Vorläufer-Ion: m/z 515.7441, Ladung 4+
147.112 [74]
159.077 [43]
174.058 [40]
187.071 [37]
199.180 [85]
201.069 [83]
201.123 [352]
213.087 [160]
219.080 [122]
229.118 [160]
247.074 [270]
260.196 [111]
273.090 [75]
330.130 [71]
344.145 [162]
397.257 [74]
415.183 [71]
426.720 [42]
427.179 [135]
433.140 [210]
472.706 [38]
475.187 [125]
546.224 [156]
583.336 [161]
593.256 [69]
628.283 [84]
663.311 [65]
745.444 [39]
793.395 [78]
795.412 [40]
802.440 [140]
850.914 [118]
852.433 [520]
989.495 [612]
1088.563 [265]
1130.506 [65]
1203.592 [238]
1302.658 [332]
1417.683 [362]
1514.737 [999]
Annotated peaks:
  147.112 y1
  260.196 y2
  397.257 y3
  583.336 y4
  795.412 y6
  852.433 y7
  426.720 y7^2
  989.495 y8
  1088.563 y9
  1203.592 y10
  1302.658 y11
  1417.683 y12
  1514.737 y13
  793.395 y14^2
  850.914 y15^2
  247.074 b2
  475.187 b4
  546.224 b5
  219.080 a2
  159.077 DA-CO internal
  187.071 DA internal
  201.123 DI-CO internal
  213.087 PD internal
  229.118 DI internal
  330.130 DVD internal
  344.145 DID internal
  415.183 DIDA internal
  427.179 PDVD internal
  663.311 PDVDVH internal
Candidates:
- MDIDAPDVDVHGPDWHLK: 0.99
Elemental formula: C91H134N24O29S; Calculated monoisotopic mass: 2058.9469 Da; Matched intensity: 87%; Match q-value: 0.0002; Source protein: Neuroblast differentiation-associated protein AHNAK (AHNAK, Q09666); Position in protein: 2030-2047; Protein's organism: Homo sapiens; Neutral mass: 2058.947 Da; Residues whose order the peaks leave open: M1-D2, P13-D14

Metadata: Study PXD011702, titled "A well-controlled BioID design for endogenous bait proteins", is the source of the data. Origin (species): Homo sapiens. The digesting enzyme was trypsin. Data acquired on Q Exactive. The peak lists were processed by MaxQuant, which moves fragments of known charge to their 1+ m/z.